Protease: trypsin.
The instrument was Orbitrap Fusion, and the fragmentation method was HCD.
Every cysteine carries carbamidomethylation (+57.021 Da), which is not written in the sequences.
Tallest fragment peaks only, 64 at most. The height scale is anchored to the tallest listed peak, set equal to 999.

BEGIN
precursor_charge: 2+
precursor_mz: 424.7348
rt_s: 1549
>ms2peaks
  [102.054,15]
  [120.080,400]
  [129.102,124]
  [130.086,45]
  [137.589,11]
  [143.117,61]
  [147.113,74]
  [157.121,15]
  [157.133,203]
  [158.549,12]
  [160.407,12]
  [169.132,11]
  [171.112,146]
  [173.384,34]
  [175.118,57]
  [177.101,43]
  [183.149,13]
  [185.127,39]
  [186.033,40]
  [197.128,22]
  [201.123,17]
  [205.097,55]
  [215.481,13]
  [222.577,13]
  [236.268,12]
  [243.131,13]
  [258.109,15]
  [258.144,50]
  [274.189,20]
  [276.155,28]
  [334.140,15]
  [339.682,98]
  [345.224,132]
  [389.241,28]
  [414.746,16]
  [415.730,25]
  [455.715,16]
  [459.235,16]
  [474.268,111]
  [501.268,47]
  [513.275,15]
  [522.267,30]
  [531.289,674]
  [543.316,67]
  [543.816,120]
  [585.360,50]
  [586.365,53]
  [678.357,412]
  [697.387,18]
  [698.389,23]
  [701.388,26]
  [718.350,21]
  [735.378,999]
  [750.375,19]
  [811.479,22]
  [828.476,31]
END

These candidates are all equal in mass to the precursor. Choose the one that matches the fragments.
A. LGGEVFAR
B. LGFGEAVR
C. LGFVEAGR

B, i.e. LGFGEAVR. Counting the matched b and y ions gives 5 for A, 9 for B and 6 for C.

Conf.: 99%
Fragment ions:
102.054: E immonium
120.080: F immonium
143.117: a(2)
171.112: b(2)
175.118: y(1)
177.101: int GF-CO
205.097: int GF
258.109: int GEA
274.189: y(2)
334.140: int FGE
339.682: y(6)^2+
345.224: y(3)
415.730: p-H2O^2+
474.268: y(4)
513.275: y(5)-H2O
531.289: y(5)
678.357: y(6)
718.350: y(7)-NH3
735.378: y(7)